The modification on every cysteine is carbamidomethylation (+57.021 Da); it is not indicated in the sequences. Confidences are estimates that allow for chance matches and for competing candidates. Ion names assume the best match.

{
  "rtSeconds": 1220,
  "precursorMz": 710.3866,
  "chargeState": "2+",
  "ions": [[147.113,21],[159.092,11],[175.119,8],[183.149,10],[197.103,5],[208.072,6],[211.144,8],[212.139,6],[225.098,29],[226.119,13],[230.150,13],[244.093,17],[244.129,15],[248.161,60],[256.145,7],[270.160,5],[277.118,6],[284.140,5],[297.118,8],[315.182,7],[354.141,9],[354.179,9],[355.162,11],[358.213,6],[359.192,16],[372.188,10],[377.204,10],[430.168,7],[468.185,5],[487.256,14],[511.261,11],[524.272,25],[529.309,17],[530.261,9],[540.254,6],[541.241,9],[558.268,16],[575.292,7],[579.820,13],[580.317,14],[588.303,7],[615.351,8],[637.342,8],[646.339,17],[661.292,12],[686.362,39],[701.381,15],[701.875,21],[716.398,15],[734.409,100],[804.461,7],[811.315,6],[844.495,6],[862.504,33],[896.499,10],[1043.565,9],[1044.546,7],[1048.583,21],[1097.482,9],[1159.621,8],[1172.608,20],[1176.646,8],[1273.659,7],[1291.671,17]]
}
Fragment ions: y1 at 147.113, imm. W at 159.092, int. PI-CO at 183.149, int. PI at 211.144, b2-H2O at 226.119, y2-H2O at 230.150, int. DQ at 244.093, b2 at 244.129, y2 at 248.161, int. FE at 277.118, int. WK at 315.182, b3-H2O at 354.179, b3-NH3 at 355.162, int. PIF at 358.213, y3-H2O at 359.192, b3 at 372.188, y3 at 377.204, int. PIFE at 487.256, y4 at 524.272, b4-H2O at 540.254, b4-NH3 at 541.241, b4 at 558.268, y9-H2O(2+) at 579.820, y9-NH3(2+) at 580.317, int. PIFET at 588.303, y10(2+) at 646.339, b5 at 686.362, prec-H2O(2+) at 701.381, prec-NH3(2+) at 701.875, y6-H2O at 716.398, y6 at 734.409, y7-H2O at 844.495, y7 at 862.504, b7 at 896.499, b8 at 1043.565, y8 at 1048.583, y9-NH3 at 1159.621, b9 at 1172.608, y9 at 1176.646, b10 at 1273.659, y10 at 1291.671
Best match: KDQWKPIFETK 99%
Mods: none | Theoretical neutral mass: 1418.7558 Da | Error: +2.0 ppm | Matched intensity: 77% | Bond coverage: 9 of 10 | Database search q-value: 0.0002

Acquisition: Derived from Arabidopsis thaliana. Experimental condition: strain: Columbia-0; material: germinating seeds; genotype: wild type; extract: total protein, chloroform/methanol precipitation, tryptic digest. The protease here was trypsin. The peptide ions were fragmented by HCD; the mass spectrometer was Q Exactive HF.